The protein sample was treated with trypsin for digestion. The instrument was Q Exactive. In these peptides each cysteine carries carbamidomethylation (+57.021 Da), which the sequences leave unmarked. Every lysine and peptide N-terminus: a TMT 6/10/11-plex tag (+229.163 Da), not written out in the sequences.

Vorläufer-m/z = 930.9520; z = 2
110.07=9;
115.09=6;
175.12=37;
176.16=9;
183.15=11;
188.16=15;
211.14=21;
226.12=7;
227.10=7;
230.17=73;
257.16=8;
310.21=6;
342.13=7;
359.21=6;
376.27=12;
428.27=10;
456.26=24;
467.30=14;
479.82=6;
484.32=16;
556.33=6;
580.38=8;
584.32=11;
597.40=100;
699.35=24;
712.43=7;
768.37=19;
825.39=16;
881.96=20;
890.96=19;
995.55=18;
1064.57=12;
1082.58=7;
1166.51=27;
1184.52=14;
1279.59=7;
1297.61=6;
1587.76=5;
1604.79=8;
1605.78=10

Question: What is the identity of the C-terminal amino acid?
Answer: That is arginine (R).

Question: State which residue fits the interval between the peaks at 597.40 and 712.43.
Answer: Measured gap 115.03 versus residue mass 115.03: a match to aspartate (D).

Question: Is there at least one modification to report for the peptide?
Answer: Yes, this peptide has phosphorylation on S5.

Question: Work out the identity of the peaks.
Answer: 597.40: y5, 230.17: tag ion, 175.12: y1, 1166.51: b9-H3PO4, 456.26: b2, 699.35: b4, 211.14: int(LP), 881.96: precursor-H3PO4++, 768.37: b5-H3PO4, 995.55: y9, 484.32: y4, 825.39: b6-H3PO4, 467.30: y4-NH3, 1064.57: y10-H3PO4, 183.15: int(LP-CO), 584.32: b3, 428.27: a2, 257.16: y2-NH3, 580.38: y5-NH3, 342.13: int(PED), 712.43: y6, 227.10: int(PE), 1279.59: b10-H3PO4, 310.21: int(PLV), 556.33: a3

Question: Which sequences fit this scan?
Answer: PEQDS(ph)GPEDLPLVR
Estimated probability: 0.99
Not ruled out: -